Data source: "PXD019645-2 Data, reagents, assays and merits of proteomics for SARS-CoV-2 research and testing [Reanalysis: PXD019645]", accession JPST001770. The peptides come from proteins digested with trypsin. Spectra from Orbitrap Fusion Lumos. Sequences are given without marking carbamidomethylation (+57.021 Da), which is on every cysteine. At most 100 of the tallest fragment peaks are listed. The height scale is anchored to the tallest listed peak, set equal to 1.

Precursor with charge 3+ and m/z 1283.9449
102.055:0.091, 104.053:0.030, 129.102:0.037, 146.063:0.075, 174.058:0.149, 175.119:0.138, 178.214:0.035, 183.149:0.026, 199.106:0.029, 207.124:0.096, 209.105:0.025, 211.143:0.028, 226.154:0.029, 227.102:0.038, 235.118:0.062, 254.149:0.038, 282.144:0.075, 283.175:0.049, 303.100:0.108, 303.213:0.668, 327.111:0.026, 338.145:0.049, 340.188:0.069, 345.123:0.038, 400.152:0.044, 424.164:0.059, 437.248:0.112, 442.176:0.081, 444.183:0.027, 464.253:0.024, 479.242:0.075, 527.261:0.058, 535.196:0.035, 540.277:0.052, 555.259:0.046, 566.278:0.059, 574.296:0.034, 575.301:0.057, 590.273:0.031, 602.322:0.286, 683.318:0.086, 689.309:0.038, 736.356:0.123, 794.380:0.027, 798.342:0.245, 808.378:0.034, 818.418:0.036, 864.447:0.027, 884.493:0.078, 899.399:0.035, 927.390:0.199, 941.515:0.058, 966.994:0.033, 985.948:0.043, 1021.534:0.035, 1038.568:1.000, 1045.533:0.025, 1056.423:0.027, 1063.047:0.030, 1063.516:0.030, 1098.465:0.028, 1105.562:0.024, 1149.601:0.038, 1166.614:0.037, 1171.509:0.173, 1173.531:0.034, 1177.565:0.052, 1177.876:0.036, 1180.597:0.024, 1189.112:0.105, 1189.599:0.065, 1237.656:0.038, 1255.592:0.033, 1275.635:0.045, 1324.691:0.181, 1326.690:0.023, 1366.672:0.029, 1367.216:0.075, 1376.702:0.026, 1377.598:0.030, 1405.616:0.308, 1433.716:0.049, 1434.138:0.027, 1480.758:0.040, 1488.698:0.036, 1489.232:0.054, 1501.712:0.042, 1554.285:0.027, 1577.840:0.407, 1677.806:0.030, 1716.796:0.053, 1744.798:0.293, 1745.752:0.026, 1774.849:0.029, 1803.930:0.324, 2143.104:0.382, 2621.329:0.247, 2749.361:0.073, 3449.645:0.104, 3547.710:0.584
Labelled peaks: {"175.119": "y1 +R", "303.213": "y2 +K", "602.322": "y5 +PSD", "884.493": "y8 +PGK", "941.515": "y9 +G", "1038.568": "y10 +P", "1166.614": "y11 +Q", "1237.656": "y12 +A", "1324.691": "y13 +S", "1577.840": "y16 +PGV", "1803.930": "y18 +PE", "966.994": "y19++ +E", "2143.104": "y21 +PL", "1189.112": "y23++ +PH", "2621.329": "y25 +PF", "3547.710": "y33", "174.058": "b1 +(ac)-M", "303.100": "b2 +E", "400.152": "b3 +P", "1716.796": "b32++", "1021.534": "y10-NH3", "1149.601": "y11-NH3", "575.301": "y11-NH3++", "1063.047": "y21-H2O++", "1180.597": "y23-NH3++", "146.063": "a1", "183.149": "int(PL-CO)", "199.106": "int(EP-CO)", "207.124": "int(PH-CO)", "211.143": "int(PL)", "226.154": "int(KP)", "227.102": "int(EP)", "235.118": "int(PH)", "254.149": "int(PGV)", "282.144": "int(PPS)", "283.175": "int(PGK)", "327.111": "int(PSC-H2O)", "340.188": "int(PLE)", "345.123": "int(PSC)", "437.248": "int(PGPGK)", "442.176": "int(PPSC)", "479.242": "int(PFPH)", "540.277": "int(PGVSAQ)", "555.259": "int(PPSCI)", "566.278": "int(PLEPE)", "574.296": "int(PHPLE)", "683.318": "int(PPSCIQ)", "102.055": "imm(E)", "104.053": "imm(M)"}
Peptide call: (ac)-MEPPSCIQDEPFPHPLEPEPGVSAQPGPGKPSDKR - 0.99
PTMs: acetylation on the N-terminus
Elemental formula: C168H257N45O55S2
Calculated monoisotopic mass: 3848.8138 Da
Backbone bonds with an ion: 19 of 34
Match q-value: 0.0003
Neutral mass: 3848.813 Da